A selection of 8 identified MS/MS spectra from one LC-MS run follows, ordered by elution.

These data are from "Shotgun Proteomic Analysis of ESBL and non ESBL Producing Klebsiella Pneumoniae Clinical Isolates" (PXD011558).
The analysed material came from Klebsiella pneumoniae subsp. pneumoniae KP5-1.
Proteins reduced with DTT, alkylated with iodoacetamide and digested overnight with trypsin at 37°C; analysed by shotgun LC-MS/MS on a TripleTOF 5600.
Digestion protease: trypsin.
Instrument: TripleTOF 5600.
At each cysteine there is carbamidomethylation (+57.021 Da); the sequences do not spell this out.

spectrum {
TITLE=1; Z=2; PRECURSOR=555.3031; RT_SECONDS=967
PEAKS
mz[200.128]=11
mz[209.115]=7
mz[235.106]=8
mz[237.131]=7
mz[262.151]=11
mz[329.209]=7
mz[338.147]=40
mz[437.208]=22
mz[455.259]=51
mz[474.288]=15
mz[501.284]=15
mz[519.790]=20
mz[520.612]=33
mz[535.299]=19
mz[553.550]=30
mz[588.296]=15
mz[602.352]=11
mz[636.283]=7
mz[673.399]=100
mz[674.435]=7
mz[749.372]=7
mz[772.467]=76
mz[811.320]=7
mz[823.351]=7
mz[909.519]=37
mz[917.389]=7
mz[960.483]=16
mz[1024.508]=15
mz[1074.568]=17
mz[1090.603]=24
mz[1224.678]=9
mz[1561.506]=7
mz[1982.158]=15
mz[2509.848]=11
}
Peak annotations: 673.399 is y6+, 772.467 is y7+, 455.259 is y8++, 338.147 is b3+, 909.519 is y8+, 437.208 is b4+, 519.790 is y9++, 474.288 is y4+, 262.151 is y2+, 602.352 is y5+, 237.131 is internal HV, 636.283 is b6+, 749.372 is b7+
Best candidate: AEHVAQIVSR 99%
Error: -6.5 ppm

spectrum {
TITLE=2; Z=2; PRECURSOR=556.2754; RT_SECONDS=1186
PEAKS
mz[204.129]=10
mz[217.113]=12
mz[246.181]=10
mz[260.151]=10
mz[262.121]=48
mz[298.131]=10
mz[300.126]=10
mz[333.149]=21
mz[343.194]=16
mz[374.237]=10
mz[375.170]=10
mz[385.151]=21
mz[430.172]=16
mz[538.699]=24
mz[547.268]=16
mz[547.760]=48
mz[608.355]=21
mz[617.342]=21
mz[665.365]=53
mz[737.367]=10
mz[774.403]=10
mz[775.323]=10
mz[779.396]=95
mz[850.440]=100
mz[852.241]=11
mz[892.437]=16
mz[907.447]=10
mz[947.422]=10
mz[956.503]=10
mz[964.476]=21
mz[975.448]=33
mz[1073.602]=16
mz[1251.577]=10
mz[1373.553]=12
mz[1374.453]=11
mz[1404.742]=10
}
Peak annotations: 850.440 is y9+, 779.396 is y8+, 665.365 is y7+, 262.121 is b2+, 547.760 is precursor-NH3++, 333.149 is b3+, 608.355 is y6+, 964.476 is y10+, 430.172 is b4-NH3+, 547.268 is precursor-H2O++, 947.422 is b10-H2O+, 246.181 is y2+, 300.126 is internal NAN, 374.237 is y4+
Best candidate: FNANGAYGAVK 99%
Error: -8.6 ppm

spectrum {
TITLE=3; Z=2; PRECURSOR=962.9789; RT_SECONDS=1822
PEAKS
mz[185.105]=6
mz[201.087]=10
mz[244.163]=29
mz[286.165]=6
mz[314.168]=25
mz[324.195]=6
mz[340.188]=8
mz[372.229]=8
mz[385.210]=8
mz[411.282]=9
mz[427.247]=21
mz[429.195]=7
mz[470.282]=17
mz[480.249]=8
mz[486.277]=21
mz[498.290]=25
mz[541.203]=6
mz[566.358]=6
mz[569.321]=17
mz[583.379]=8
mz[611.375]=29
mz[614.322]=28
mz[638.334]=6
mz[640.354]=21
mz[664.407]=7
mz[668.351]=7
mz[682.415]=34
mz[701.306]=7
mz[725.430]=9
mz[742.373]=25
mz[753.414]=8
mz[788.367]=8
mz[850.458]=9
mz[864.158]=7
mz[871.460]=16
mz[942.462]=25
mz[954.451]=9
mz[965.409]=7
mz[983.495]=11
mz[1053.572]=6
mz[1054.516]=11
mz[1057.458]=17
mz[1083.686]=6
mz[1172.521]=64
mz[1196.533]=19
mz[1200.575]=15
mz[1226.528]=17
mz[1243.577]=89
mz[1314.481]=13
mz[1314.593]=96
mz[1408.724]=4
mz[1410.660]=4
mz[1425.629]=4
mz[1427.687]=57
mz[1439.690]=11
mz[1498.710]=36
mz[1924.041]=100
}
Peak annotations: 1314.593 is y12+, 1243.577 is y11+, 1172.521 is y10+, 1427.687 is y13+, 1498.710 is y14+, 682.415 is b7+, 244.163 is y2+, 611.375 is b6+, 614.322 is y5+, 742.373 is y6+, 314.168 is b3+, 498.290 is b5+, 942.462 is y8+, 486.277 is y4+, 427.247 is b4+, 1226.528 is y11-NH3+, 1057.458 is y9+, 871.460 is y7+, 983.495 is b10+, 1054.516 is b11+, 1439.690 is b14+, 201.087 is b2+, 850.458 is b9-H2O+, 954.451 is precursor-NH3++, 372.229 is y3+, 583.379 is a6+, 664.407 is b7-H2O+, 286.165 is a3+, 1410.660 is y13-NH3+
Best candidate: AELLALAADDAEQQNQPK 99%
Error: -5.5 ppm

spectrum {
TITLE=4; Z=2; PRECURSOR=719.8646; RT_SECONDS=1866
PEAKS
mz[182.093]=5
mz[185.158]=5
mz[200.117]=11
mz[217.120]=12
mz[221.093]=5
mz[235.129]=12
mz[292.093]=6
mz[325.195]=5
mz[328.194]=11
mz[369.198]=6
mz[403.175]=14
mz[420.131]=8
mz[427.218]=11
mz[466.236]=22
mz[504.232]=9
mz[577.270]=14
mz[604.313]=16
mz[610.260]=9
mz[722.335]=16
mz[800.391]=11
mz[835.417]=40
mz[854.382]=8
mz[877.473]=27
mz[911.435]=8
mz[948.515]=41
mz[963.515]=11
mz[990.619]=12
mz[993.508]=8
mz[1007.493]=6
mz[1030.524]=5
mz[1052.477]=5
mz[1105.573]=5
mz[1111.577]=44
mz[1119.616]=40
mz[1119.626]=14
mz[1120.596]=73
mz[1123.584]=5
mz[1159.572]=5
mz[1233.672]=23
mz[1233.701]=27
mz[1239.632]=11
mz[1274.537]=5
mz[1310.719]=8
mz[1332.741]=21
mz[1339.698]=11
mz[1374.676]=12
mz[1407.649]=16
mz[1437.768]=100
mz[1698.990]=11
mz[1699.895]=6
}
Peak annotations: 1111.577 is y9+, 948.515 is y8+, 835.417 is y7+, 466.236 is y4+, 604.313 is b6+, 722.335 is y6+, 577.270 is y5-NH3+, 1239.632 is y10+, 1310.719 is y11+, 182.093 is b3-H2O+, 1030.524 is b10+, 1159.572 is b11-H2O+
Best candidate: GAAQYLLQQGFDK 99%
Error: -7.3 ppm

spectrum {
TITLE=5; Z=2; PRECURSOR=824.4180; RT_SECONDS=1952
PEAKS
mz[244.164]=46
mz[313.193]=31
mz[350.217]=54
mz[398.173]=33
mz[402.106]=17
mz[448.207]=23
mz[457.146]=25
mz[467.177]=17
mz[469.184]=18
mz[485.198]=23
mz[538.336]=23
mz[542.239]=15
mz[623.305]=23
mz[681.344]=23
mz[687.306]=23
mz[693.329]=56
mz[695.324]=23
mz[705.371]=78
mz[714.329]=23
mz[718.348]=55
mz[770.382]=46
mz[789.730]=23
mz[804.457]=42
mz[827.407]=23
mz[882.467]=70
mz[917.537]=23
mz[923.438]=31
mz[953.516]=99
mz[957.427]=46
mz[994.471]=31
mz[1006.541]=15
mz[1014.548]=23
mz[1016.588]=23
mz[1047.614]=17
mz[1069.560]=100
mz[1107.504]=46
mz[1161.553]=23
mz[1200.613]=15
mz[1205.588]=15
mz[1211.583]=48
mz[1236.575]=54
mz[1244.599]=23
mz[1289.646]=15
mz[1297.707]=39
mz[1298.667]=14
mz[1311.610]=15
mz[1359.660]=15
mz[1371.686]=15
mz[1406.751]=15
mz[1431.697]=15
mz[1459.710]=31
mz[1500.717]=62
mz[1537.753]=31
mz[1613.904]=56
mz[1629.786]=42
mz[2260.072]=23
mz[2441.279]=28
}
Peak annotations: 1069.560 is b10+, 1236.575 is y11+, 994.471 is y9+, 313.193 is b3+, 923.438 is y8+, 1431.697 is y13-NH3+, 1200.613 is b11+
Best candidate: AQLVEIANTEMPFGK 90%
Error: -7.5 ppm

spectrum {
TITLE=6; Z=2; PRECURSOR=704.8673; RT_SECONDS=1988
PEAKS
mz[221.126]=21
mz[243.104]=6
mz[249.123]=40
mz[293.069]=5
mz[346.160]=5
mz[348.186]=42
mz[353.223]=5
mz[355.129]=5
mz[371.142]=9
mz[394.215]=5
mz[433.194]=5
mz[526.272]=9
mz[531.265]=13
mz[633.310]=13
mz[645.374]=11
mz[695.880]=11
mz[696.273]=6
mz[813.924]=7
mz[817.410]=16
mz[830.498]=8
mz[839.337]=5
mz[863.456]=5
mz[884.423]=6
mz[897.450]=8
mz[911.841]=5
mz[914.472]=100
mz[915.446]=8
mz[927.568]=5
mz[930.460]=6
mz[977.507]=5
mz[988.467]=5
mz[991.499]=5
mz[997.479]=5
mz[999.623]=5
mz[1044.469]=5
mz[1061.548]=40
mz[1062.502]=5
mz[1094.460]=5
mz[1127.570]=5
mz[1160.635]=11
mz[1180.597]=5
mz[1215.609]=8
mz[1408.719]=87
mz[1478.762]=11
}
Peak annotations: 914.472 is y8+, 1408.719 is precursor+, 348.186 is b3+, 1061.548 is y9+, 249.123 is b2+, 221.126 is a2+, 817.410 is y7+, 633.310 is y5+, 531.265 is y9++, 695.880 is precursor-H2O++, 1160.635 is y10+, 897.450 is y8-NH3+, 394.215 is internal FVF
Best candidate: TFVFPIAAYSHR 90%
Error: -7.0 ppm

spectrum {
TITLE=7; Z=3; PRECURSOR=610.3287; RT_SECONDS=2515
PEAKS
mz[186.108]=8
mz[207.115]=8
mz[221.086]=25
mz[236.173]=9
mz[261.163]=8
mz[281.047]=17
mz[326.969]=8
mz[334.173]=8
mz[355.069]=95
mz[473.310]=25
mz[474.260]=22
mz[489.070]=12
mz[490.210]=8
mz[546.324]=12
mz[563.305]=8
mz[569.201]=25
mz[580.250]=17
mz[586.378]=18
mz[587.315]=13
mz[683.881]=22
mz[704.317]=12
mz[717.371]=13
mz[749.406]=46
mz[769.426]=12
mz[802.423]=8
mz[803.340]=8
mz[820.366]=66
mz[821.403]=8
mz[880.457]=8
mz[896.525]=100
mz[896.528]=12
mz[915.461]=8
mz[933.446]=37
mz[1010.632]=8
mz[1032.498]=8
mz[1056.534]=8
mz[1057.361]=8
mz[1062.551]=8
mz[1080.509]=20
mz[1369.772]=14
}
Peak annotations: 896.525 is y8+, 820.366 is b8+, 933.446 is b9+, 473.310 is y5+, 1080.509 is b10+, 586.378 is y6+, 769.426 is y14++, 803.340 is b8-NH3+, 334.173 is internal YIG, 207.115 is a2+, 915.461 is b9-H2O+
Best candidate: YAGLSEQALFYIGGVIK 90%
Error: -7.0 ppm

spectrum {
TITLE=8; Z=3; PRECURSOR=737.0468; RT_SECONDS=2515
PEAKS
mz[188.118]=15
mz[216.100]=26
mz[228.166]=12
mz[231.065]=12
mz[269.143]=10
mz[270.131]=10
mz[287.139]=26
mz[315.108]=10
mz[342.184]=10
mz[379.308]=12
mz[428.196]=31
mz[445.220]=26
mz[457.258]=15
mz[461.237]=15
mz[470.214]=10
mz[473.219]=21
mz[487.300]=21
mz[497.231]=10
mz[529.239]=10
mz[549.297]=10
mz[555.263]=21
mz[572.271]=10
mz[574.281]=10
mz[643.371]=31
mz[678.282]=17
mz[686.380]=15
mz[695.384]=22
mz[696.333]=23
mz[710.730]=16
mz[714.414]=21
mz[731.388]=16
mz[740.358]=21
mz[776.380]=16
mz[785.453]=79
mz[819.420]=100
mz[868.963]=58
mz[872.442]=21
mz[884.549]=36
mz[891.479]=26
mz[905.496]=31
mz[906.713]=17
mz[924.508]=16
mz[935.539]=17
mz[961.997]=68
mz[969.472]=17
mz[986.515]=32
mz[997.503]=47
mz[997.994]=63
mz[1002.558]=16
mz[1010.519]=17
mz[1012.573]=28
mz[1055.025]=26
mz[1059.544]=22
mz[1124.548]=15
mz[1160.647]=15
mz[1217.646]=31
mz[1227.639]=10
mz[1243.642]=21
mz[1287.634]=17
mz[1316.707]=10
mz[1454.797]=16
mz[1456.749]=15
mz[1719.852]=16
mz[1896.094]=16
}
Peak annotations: 819.420 is y14++, 961.997 is y16++, 997.994 is y17++ 13C, 868.963 is y15++, 997.503 is y17++, 1217.646 is y10+, 287.139 is b3+, 216.100 is b2+, 445.220 is a4+, 555.263 is b5-NH3+, 473.219 is b4+, 731.388 is precursor-NH3+++, 1719.852 is y15-NH3+, 924.508 is y7+, 1160.647 is y9+, 572.271 is b5+, 1316.707 is y11+
Best candidate: TNAWVSAYVGHVNDFILFR 90%
Error: +3.1 ppm